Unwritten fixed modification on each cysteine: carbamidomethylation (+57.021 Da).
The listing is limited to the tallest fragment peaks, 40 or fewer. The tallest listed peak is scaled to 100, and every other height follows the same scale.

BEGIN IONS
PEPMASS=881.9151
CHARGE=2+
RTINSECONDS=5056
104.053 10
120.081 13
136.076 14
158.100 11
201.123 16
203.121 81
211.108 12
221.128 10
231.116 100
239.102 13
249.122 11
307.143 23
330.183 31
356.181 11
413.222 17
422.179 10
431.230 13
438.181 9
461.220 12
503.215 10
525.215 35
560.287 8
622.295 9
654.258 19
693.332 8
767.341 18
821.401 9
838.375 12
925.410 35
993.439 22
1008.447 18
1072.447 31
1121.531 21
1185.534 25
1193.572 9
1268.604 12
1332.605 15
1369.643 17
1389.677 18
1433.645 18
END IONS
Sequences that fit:
1) MVVTFLM(ox)SALESMCK (confidence 99%)
Chemical formula: C75H127N17O23S4
Error: -1.0 ppm
Protein match: General transcription factor II-I (GTF2I, P78347)
Protein positions: 21-35
Stretches of unproven order: M1-V2, C14-K15
Ions assigned: 104.05 imm M, 120.08 imm F, 201.12 internal VT, 203.12 a2, 221.13 internal TF-CO, 231.12 b2, 249.12 internal TF, 307.14 y2, 330.18 b3, 413.22 b4-H2O, 431.23 b4, 438.18 y3, 525.22 y4, 560.29 b5-H2O, 654.26 y5, 767.34 y6, 838.38 y7, 925.41 y8, 1008.45 y9-CH4SO, 1072.45 y9, 1121.53 y10-CH4SO, 1185.53 y10, 1268.60 y11-CH4SO, 1332.61 y11, 1369.64 y12-CH4SO, 1433.65 y12

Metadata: Sample: Homo sapiens. Digestion: trypsin. Method used for fragmentation: HCD.